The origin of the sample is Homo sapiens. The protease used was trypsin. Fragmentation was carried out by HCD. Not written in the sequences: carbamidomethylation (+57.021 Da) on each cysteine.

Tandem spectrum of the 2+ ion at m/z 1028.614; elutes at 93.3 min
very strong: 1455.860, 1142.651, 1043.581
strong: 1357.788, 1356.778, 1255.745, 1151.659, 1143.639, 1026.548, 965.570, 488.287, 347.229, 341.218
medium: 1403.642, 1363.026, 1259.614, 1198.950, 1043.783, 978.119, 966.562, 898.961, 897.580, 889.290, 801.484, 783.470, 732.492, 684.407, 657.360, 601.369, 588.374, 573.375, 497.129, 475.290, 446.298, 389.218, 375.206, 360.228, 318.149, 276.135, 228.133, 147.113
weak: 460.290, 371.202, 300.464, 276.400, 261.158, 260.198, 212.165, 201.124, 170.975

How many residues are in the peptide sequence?
Number of residues: 18.

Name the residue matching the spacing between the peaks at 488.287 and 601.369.
The spacing comes out at 113.082. That corresponds to leucine or isoleucine (L/I), residue mass 113.084.

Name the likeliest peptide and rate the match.
IVQFIVTLVQNNQLVSLK
Estimated probability: 0.99

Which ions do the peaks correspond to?
y1 147.113
internal VT 201.124
internal VQ 228.133
y2 260.198
internal FI 261.158
internal QF 276.135
b3 341.218
y3 347.229
internal FIV 360.228
internal VQF 375.206
internal QFI 389.218
y4 446.298
a4 460.290
b4 488.287
a5 573.375
b5 601.369
b7-H2O 783.470
b7 801.484
y9-NH3 1026.548
y9 1043.581
y10 1142.651
b11 1255.745
y12 1356.778
y12 iso1 1357.788
y13 1455.860